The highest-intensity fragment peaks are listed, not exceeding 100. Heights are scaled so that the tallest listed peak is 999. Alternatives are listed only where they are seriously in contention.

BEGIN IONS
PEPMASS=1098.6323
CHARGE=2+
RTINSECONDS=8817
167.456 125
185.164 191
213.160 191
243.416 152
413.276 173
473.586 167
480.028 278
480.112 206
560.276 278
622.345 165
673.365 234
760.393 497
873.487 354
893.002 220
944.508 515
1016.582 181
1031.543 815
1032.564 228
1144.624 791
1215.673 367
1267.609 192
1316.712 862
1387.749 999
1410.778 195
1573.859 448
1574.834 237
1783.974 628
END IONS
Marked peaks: y14 (1387.749) | y13 (1316.712) | y10 (1031.543) | y11 (1144.624) | y18 (1783.974) | y9 (944.508) | y7 (760.393) | y16 (1573.859) | y12 (1215.673) | y8 (873.487) | y5 (560.276) | y6 (673.365) | b2 (213.160) | a2 (185.164) | b4 (413.276)
Candidate sequences:
1. VLLSPLSVATALSALSLGAEQR: 99%
Monoisotopic mass: 2195.2525 Da | Mass error: -1.1 ppm | Share of listed intensity explained: 76% | Bonds covered: 13 of 21 | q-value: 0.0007 | Measured neutral mass: 2195.250 Da | Order not fixed by the main ion series: V1-L2, L3-S4, P5-L6, S7-V8, G18-R22

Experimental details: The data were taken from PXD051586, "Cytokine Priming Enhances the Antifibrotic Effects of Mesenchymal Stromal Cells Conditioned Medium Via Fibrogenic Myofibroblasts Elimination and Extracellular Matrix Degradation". Source species: Homo sapiens. The proteins underwent trypsin digestion. Instrument | Orbitrap Fusion.